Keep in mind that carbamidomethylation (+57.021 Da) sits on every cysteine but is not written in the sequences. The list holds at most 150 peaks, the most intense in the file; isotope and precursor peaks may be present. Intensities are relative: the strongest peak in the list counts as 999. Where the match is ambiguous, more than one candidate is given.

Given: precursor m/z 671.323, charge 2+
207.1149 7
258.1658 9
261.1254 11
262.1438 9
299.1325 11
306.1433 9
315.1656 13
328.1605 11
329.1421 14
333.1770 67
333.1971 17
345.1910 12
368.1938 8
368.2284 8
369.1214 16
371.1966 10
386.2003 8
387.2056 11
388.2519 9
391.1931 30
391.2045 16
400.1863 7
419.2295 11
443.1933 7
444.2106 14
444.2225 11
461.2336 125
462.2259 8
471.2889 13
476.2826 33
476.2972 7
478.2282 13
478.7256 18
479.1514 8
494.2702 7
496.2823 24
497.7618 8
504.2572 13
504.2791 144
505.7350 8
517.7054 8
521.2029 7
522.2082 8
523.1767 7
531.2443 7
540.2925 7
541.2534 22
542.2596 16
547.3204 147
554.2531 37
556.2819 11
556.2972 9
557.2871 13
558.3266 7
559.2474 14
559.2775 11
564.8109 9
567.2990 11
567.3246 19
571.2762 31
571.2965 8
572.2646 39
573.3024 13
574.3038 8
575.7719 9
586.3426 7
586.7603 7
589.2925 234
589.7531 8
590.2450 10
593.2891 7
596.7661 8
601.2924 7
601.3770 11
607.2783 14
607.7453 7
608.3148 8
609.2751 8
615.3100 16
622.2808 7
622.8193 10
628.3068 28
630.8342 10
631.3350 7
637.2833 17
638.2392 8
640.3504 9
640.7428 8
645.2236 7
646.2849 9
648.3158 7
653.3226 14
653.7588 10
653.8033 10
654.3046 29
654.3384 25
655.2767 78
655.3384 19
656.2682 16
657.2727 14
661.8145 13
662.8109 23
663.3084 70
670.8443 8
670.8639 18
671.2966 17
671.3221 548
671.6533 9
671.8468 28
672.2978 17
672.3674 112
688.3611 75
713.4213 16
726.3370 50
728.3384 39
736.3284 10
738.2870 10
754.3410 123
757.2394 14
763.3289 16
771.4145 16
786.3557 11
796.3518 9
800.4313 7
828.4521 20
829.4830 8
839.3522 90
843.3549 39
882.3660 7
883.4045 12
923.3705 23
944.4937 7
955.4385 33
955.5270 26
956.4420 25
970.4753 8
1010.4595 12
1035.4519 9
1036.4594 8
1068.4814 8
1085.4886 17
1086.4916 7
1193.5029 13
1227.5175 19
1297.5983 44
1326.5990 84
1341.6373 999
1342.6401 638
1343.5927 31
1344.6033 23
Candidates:
#1 KQELDGDFFSR: high
Elemental formula: C59H88N16O20 | Calculated mass: 1340.6361 Da | Bond coverage: 6 of 10 | Measured neutral mass: 1340.631 Da
Fragment annotation:
368.1938	b3-H2O
386.2003	b3
391.2045	y3-H2O
478.7256	y8++
556.2819	y4
607.2783	y10++
653.3226	b6-H2O
654.3046	b6-NH3
662.8109	precursor-NH3++
671.3221	precursor++
728.3384	y6
786.3557	b7
843.3549	y7
1085.4886	y9
1086.4916	y9 isotope
1341.6373	precursor
1342.6401	precursor isotope

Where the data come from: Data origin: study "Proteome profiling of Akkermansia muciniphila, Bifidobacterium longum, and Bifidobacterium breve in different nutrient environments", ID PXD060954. Species sampled: Akkermansia muciniphila ATCC BAA-835. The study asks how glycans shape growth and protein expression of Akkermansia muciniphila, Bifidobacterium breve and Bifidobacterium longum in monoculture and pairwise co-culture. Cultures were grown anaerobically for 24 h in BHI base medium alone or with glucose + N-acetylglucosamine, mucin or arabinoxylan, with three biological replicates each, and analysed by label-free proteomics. Sample details: strain: ATCC BAA-835; treatment: monoculture; medium: BHI base medium; material: cell pellet; time: 24 h. The enzyme used for digestion was trypsin. Run on timsTOF Pro.